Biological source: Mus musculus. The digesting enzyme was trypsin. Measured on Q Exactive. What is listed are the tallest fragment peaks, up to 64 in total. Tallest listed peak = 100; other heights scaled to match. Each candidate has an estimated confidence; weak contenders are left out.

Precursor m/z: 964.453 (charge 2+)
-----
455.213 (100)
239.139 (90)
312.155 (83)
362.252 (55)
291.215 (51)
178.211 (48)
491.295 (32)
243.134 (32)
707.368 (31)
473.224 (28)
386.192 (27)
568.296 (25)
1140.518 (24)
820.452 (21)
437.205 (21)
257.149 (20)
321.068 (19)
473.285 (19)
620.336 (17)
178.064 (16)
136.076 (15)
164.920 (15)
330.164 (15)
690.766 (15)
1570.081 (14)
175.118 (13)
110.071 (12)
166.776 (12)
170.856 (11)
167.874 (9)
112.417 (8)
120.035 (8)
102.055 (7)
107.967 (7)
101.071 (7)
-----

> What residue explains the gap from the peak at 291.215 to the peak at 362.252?
The gap amounts to 71.037; the matching residue is alanine (A) at residue mass 71.037.

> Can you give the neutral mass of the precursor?
A neutral mass of 1926.891 Da follows from (m/z − 1.00728) × 2.

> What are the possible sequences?
(ac)-TLESIMAC(cam)C(cam)LSEEAK(itraq4)
Posterior probability: 0.99
Lower-ranked matches: none

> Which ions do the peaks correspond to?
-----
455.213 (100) b4-H2O
239.139 (90) b2-H2O
312.155 (83) int(LES-H2O)
362.252 (55) y2
291.215 (51) y1
178.211 (48) none
491.295 (32) y3
243.134 (32) int(LE)
707.368 (31) y5
473.224 (28) b4
386.192 (27) b3
568.296 (25) b5-H2O
1140.518 (24) y8
820.452 (21) y6
437.205 (21) none
257.149 (20) b2
321.068 (19) int(C(cam)C(cam))
473.285 (19) y3-H2O
620.336 (17) y4
178.064 (16) none
136.076 (15) none
164.920 (15) none
330.164 (15) int(LES)
690.766 (15) none
1570.081 (14) none
175.118 (13) none
110.071 (12) none
166.776 (12) none
170.856 (11) none
167.874 (9) none
112.417 (8) none
120.035 (8) none
102.055 (7) imm E
107.967 (7) none
101.071 (7) none
-----

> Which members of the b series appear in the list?
b2, b3 and b4.